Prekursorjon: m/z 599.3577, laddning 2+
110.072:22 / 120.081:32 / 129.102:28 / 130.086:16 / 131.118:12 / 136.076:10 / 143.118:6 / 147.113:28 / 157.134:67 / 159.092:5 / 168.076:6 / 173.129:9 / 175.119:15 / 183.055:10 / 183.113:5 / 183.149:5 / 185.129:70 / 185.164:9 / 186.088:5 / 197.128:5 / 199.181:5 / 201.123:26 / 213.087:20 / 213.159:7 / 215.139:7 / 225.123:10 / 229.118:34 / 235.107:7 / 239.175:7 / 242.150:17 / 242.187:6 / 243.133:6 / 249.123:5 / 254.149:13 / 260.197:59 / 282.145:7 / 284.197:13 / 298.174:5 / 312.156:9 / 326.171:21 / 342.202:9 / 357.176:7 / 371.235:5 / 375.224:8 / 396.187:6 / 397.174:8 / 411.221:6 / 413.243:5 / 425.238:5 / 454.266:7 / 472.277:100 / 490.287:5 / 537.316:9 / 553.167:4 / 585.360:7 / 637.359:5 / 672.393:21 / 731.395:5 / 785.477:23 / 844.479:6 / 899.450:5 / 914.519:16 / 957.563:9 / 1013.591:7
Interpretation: ALVELSIPDLK (0.99)
Monoisotopic mass: 1196.7016 Da
Precursor mass error: -0.7 ppm
Share of listed intensity explained: 69%
Cleavages seen: 9 of 10
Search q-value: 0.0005
Order not fixed by the main ion series: A1-L2
Ions assigned:
- y(4), 472.277
- b(2), 185.129
- a(2), 157.134
- y(2), 260.197
- int(VE), 229.118
- y(1)-H2O, 129.102
- y(1), 147.113
- int(LS), 201.123
- y(7), 785.477
- int(IPD), 326.171
- y(6), 672.393
- int(PD), 213.087
- y(8), 914.519
- y(1)-NH3, 130.086
- b(3), 284.197
- int(EL-H2O), 225.123
- int(LVE), 342.202
- int(LS-CO), 173.129
- int(LV-CO), 185.164
- y(3), 375.224
- int(EL-CO), 215.139
- y(5), 585.360
- y(9), 1013.591
- y(4)-H2O, 454.266
- int(LV), 213.159
- y(2)-H2O, 242.187
- int(EL), 243.133
- int(LS-H2O), 183.113
- int(SIP), 298.174
- b(4), 413.243

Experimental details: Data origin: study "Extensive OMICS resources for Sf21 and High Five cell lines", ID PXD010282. The study covers Spodoptera frugiperda and Trichoplusia ni. Experimental condition: strain: Sf21; material: cells; extract: tryptic peptides, high pH reversed-phase prefractionated; method: MaxQuant Andromeda peak list, HCD FTMS. The digest was prepared with trypsin. Fragment m/z values are singly charged equivalents where a charge could be assigned, and as recorded otherwise.